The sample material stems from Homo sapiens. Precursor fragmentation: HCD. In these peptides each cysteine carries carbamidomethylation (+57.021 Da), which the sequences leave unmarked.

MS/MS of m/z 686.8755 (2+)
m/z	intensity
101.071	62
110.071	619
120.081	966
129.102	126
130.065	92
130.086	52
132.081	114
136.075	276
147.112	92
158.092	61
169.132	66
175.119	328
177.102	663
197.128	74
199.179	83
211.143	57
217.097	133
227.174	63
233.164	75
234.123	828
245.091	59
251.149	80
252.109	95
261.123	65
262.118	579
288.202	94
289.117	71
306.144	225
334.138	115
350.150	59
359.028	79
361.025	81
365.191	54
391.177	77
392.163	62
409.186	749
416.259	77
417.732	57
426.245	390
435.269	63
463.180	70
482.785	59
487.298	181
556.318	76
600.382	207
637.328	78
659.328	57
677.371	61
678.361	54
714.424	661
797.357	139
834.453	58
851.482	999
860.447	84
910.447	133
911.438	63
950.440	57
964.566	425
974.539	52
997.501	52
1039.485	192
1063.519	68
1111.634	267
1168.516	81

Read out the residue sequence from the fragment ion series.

Precursor m/z 686.8755, charge 2+, neutral mass 1371.736 Da.

y series, C-terminal residue first, counted from water plus a proton (19.018):
y1 175.119: +156.101 = R
y2 288.202: +113.083 = L/I
y3 416.259: +128.057 = Q
y4 487.298: +71.039 = A
y5 600.382: +113.084 = L/I
y6 714.424: +114.042 = N
y7 851.482: +137.058 = H
y8 964.566: +113.084 = L/I
y9 1111.634: +147.068 = F
Difference between MH+ and the last y ion: 261.11 = tentatively F + N, order unknown

The b-ion series, read from the N-terminus, with a start of 1.007 (one proton):
b2 262.118: +261.111 = tentatively F + N, order unknown
b3 409.186: +147.068 = F
b5 659.328: +250.142 = tentatively H + L/I, order unknown

Combined: {261.111}FLHNLAQLR. These steps give only the mass of each gap. Read L as L or I.

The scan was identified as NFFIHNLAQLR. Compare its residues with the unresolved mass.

261.111 Da is NF, whose residues add up to 261.111.
The peptide's calculated mass is 1371.741 Da.

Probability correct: 99%
Matched peaks: 101.071 = imm Q | 110.071 = imm H | 120.081 = imm F | 158.092 = y1-NH3 | 175.119 = y1 | 234.123 = a2 | 245.091 = b2-NH3 | 251.149 = internal-IH | 252.109 = internal-HN | 262.118 = b2 | 288.202 = y2 | 365.191 = internal-IHN | 391.177 = b3-H2O | 392.163 = b3-NH3 | 409.186 = b3 | 416.259 = y3 | 417.732 = y7-NH3 2+ | 426.245 = y7 2+ | 482.785 = y8 2+ | 487.298 = y4 | 556.318 = y9 2+ | 600.382 = y5 | 659.328 = b5 | 678.361 = parent-NH3 2+ | 714.424 = y6 | 834.453 = y7-NH3 | 851.482 = y7 | 964.566 = y8 | 1111.634 = y9